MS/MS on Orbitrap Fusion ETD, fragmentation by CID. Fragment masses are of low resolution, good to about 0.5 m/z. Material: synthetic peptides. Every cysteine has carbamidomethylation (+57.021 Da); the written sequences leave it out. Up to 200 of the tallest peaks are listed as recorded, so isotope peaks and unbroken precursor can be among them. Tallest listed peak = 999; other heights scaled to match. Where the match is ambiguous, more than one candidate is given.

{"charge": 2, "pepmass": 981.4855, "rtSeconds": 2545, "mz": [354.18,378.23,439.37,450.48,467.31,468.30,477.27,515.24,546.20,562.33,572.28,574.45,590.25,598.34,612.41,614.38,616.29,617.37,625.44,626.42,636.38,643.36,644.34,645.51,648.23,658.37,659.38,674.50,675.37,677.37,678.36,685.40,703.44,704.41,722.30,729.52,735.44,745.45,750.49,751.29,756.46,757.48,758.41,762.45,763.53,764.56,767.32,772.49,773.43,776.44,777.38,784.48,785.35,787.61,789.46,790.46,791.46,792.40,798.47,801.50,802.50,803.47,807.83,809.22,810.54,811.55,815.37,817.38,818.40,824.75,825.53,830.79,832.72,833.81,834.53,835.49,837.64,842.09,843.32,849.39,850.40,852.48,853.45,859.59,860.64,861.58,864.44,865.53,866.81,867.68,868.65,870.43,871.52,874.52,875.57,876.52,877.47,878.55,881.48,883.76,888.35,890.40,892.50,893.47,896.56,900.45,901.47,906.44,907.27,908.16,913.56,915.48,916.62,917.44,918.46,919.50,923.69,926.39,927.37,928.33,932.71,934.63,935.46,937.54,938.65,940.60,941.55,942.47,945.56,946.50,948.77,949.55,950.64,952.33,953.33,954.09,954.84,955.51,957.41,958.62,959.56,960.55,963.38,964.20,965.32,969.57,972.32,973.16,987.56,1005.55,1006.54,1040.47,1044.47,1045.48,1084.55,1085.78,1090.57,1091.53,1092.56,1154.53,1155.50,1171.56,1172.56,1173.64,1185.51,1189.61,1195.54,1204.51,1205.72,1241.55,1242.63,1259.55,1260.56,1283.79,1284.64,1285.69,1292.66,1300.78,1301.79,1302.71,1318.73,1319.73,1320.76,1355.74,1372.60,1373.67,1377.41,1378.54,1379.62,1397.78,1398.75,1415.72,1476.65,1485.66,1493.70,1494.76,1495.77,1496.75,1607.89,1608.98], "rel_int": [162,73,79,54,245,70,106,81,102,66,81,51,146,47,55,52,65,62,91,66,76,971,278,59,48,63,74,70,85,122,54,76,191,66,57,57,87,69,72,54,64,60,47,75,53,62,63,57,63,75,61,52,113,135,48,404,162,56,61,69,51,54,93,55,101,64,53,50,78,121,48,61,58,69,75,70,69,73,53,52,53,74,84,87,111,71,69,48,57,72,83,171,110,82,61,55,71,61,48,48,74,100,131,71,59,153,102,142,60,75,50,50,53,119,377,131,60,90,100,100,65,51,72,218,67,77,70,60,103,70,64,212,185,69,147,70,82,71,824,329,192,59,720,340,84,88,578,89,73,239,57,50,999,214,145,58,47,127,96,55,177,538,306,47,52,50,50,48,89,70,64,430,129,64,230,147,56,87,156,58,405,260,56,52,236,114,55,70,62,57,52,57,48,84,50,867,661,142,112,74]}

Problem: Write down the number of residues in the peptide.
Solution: The peptide is 17 residues long.

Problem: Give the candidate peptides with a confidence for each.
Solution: EAIYILSQSPDEM(ox)LTVH
Posterior probability: 99%

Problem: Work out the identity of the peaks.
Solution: 477.27: b4+, 562.33: a5+, 572.28: b5-H2O+, 590.25: b5+, 598.34: y5-H2O+, 616.29: y5+, 675.37: a6+, 685.40: b6-H2O+, 703.44: b6+, 704.41: b6+ isotope, 762.45: a7+, 772.49: b7-H2O+, 790.46: b7+, 791.46: b7+ isotope, 900.45: b8-H2O+, 918.46: b8+, 919.50: b8+ isotope, 957.41: y8+, 972.32: precursor-H2O++, 987.56: b9-H2O+, 1005.55: b9+, 1006.54: b9+ isotope, 1044.47: y9+, 1045.48: y9+ isotope, 1084.55: b10-H2O+, 1154.53: y10-H2O+, 1155.50: y10-NH3+, 1172.56: y10+, 1173.64: y10+ isotope, 1241.55: y11-H2O+, 1242.63: y11-H2O+ isotope, 1259.55: y11+, 1260.56: y11+ isotope, 1372.60: y12+, 1373.67: y12+ isotope, 1476.65: b13-NH3+, 1485.66: y13+, 1493.70: b13+

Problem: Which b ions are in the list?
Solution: b4, b5, b6, b7, b8, b9 and b13.

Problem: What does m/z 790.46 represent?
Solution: The peak at m/z 790.46 is b7+: the first 7 residues (EAIYILS), charge 1+.